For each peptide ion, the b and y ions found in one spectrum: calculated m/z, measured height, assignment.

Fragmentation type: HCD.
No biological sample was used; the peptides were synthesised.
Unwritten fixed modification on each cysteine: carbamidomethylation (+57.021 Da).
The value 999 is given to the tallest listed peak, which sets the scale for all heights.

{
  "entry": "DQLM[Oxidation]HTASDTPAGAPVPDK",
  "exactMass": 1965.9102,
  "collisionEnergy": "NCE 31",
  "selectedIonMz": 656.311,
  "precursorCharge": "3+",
  "peaks": [[147.113,214,"y1"],[244.093,267,"b2"],[262.140,91,"y2"],[357.177,84,"b3"],[359.193,999,"y3"],[426.235,767,"y9^2"],[504.212,64,"b4"],[508.211,145,"b9^2"],[555.314,481,"y5"],[558.735,276,"b10^2"],[683.372,627,"y7"],[742.319,120,"b6"],[754.409,466,"y8"],[813.356,182,"b7"],[851.462,849,"y9"],[900.388,133,"b8"],[1015.415,201,"b9"],[1116.463,237,"b10"]]
}

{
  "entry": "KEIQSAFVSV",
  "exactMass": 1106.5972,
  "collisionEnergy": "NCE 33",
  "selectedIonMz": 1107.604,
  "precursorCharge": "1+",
  "peaks": [[258.145,326,"b2"],[371.229,177,"b3"],[499.287,305,"b4"],[586.320,373,"b5"],[657.357,726,"b6"],[804.425,815,"b7"],[903.493,999,"b8"],[990.525,263,"b9"]]
}

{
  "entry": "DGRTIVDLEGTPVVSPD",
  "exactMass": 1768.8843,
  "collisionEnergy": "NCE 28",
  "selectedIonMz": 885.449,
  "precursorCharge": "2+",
  "peaks": [[134.045,6,"y1"],[231.098,999,"y2"],[318.130,528,"y3"],[329.157,7,"b3"],[417.198,33,"y4"],[430.204,6,"b4"],[435.738,6,"b8^2"],[500.259,14,"b9^2"],[528.770,20,"b10^2"],[543.289,26,"b5"],[579.293,66,"b11^2"],[613.319,202,"y6"],[627.820,51,"b12^2"],[642.357,71,"b6"],[677.354,60,"b13^2"],[714.367,15,"y7"],[726.888,30,"b14^2"],[757.384,81,"b7"],[770.404,58,"b15^2"],[771.388,13,"y8"],[818.931,11,"b16^2"],[870.468,61,"b8"],[999.511,109,"b9"],[1056.532,39,"b10"],[1157.580,443,"b11"],[1353.701,187,"b13"],[1452.769,336,"b14"],[1539.801,294,"b15"]]
}

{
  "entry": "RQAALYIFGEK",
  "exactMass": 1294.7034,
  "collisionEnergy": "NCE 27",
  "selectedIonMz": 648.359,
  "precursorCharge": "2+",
  "peaks": [[147.113,518,"y1"],[276.155,206,"y2"],[333.177,644,"y3"],[352.198,51,"b6^2"],[408.740,149,"b7^2"],[427.241,30,"b4"],[480.245,619,"y4"],[482.274,54,"b8^2"],[510.785,87,"b9^2"],[540.325,189,"b5"],[593.329,195,"y5"],[703.389,567,"b6"],[756.393,95,"y6"],[816.473,999,"b7"],[869.477,20,"y7"],[963.541,553,"b8"],[1011.551,44,"y9"],[1020.562,321,"b9"],[1139.609,130,"y10"],[1149.605,612,"b10"]]
}